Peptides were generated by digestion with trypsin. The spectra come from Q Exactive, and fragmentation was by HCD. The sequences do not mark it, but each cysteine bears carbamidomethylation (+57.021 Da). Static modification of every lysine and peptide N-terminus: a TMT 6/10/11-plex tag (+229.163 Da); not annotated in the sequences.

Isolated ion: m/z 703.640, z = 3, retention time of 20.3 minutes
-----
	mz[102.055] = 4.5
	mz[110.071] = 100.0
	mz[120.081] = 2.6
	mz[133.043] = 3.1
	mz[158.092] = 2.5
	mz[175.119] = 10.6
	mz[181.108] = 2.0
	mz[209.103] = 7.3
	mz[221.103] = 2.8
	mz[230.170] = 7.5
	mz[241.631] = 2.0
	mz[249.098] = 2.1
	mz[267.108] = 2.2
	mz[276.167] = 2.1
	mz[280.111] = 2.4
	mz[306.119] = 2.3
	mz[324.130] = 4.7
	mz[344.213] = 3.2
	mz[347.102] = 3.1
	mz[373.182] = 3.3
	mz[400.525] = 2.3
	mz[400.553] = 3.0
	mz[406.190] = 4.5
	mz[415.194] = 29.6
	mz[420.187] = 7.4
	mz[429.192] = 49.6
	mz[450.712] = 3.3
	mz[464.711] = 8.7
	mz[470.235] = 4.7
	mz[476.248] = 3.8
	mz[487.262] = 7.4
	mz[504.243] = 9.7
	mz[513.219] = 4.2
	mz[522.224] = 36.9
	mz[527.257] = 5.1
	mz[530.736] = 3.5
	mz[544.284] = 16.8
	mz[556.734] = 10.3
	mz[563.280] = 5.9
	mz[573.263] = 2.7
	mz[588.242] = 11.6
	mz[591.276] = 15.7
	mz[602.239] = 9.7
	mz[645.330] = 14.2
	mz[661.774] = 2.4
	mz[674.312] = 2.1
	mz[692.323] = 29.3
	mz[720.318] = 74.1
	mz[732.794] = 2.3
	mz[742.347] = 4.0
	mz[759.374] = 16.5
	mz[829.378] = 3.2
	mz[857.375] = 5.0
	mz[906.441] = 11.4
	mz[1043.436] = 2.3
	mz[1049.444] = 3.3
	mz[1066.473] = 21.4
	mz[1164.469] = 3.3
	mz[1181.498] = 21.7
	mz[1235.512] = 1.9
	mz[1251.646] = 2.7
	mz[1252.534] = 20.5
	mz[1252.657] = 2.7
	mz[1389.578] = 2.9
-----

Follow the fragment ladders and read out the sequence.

Given a precursor m/z of 703.640 and a charge of 3+, the neutral mass equals 2107.898 Da.

y-ion ladder, read starting at the C-terminus, from H2O plus a proton (19.018):
y1 175.119: +156.101 = R
y2 276.167: +101.048 = T
y4 487.262: +211.095 = possibly N + P
y5 544.284: +57.022 = G
y6 645.330: +101.046 = T
y7 759.374: +114.044 = N
y8 906.441: +147.067 = F
y9 1066.473: +160.032 = C(+57.02)
y10 1181.498: +115.025 = D
y11 1252.534: +71.036 = A
Remainder from the last y ion to MH+: 856.37 = a gap of unknown composition

From the N-terminus, the b series, with one proton (1.007) as its origin:
b? 344.213: +343.206 = possibly N, or G + G, after taking off the terminal +229.16
b? 504.243: +160.030 = C(+57.02)
b? 591.276: +87.033 = S
b? 720.318: +129.042 = E
b? 857.375: +137.057 = H
b? 1043.436: +186.061 = possibly W, or A + D, or E + G

Partial sequence: (343.206 Da)CSEHADCFNTG(211.095 Da)TR.

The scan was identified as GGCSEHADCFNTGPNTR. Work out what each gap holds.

- [TMT6plex]-GG: calculated 343.206, observed 343.206
- PN: calculated 211.096, observed 211.095
Peptide mass: 2107.900 Da (calculated).

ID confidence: 0.99
Matched peaks:
* 102.055 = Imm-E
* 110.071 = Imm-H
* 120.081 = Imm-F
* 133.043 = Imm-C(cam)
* 158.092 = y1-17
* 175.119 = y1
* 181.108 = HA-28 internal
* 209.103 = HA internal
* 230.170 = whole tag
* 249.098 = EH-18 internal
* 267.108 = EH internal
* 276.167 = y2
* 324.130 = HAD internal
* 344.213 = b2
* 347.102 = ADC internal
* 373.182 = y3-17
* 420.187 = b6-18(2+)
* 429.192 = b6(2+)
* 464.711 = b7(2+)
* 470.235 = y4-17
* 476.248 = a3
* 487.262 = y4
* 504.243 = b3
* 513.219 = b8-18(2+)
* 522.224 = b8(2+)
* 527.257 = y5-17
* 544.284 = y5
* 563.280 = a4
* 573.263 = b4-18
* 591.276 = b4
* 602.239 = b9(2+)
* 645.330 = y6
* 692.323 = a5
* 720.318 = b5
* 732.794 = b11(2+)
* 742.347 = y7-17
* 759.374 = y7
* 829.378 = a6
* 857.375 = b6
* 906.441 = y8
* 1043.436 = b8
* 1049.444 = y9-17
* 1066.473 = y9
* 1164.469 = y10-17
* 1181.498 = y10
* 1235.512 = y11-17
* 1252.534 = y11